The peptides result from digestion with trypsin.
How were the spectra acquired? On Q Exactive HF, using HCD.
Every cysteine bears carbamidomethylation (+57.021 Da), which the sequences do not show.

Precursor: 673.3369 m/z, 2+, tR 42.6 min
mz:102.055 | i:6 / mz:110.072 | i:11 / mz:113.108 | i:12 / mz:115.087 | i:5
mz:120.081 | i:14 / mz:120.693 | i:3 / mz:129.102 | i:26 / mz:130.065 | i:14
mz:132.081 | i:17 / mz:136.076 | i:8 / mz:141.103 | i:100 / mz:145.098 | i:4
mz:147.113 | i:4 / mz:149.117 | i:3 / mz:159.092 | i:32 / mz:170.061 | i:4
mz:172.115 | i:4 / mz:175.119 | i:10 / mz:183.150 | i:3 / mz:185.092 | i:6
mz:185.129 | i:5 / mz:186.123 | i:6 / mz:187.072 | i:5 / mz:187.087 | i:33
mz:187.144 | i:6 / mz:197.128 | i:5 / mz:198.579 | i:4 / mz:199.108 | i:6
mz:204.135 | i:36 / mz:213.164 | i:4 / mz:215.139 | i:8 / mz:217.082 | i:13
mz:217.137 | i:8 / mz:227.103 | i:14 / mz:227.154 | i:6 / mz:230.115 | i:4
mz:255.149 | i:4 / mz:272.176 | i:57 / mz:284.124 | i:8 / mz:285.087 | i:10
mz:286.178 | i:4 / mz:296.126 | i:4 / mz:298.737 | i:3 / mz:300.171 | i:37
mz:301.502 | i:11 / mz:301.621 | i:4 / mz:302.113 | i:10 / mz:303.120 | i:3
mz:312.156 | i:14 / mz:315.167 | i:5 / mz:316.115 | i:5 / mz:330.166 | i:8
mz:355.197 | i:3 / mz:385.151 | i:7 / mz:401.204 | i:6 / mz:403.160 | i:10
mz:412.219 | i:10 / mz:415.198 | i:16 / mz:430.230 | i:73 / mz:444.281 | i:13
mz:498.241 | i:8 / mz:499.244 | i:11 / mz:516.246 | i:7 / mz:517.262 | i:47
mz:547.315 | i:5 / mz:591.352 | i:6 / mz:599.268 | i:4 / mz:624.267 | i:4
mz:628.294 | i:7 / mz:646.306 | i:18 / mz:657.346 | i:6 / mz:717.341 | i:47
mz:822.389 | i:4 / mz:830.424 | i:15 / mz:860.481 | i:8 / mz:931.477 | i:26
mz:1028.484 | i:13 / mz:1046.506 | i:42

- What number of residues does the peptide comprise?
  Number of residues: 12.

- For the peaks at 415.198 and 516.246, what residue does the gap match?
  The distance between the peaks is 101.048, which fits the residue mass of threonine (T), 101.048.

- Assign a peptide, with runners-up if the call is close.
  LWDTLAESPEGK
Confidence in the match: confident, 99%

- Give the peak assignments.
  {"immonium E": 102.055, "y1-H2O+": 129.102, "y1+": 147.113, "immonium W": 159.092, "int. SP": 185.092, "int. LA": 185.129, "y2-H2O+": 186.123, "int. EG": 187.072, "int. TL-CO": 187.144, "int. TL-H2O": 197.128, "int. PE-CO": 199.108, "y2+": 204.135, "int. TL": 215.139, "int. DT": 217.082, "int. PE": 227.103, "a2+": 272.176, "int. PEG": 284.124, "int. TLA": 286.178, "b2+": 300.171, "int. WD": 302.113, "int. DTL-H2O": 312.156, "y3-H2O+": 315.167, "int. DTL": 330.166, "int. WDT-H2O": 385.151, "int. DTLA": 401.204, "int. WDT": 403.160, "y4-H2O+": 412.219, "b3+": 415.198, "y4+": 430.230, "b4-H2O+": 498.241, "b4+": 516.246, "y5+": 517.262, "y6-H2O+": 628.294, "y6+": 646.306, "y7+": 717.341, "y8+": 830.424, "y9+": 931.477, "y10-H2O+": 1028.484, "y10+": 1046.506}

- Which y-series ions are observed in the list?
  y1, y2, y4, y5, y6, y7, y8, y9 and y10.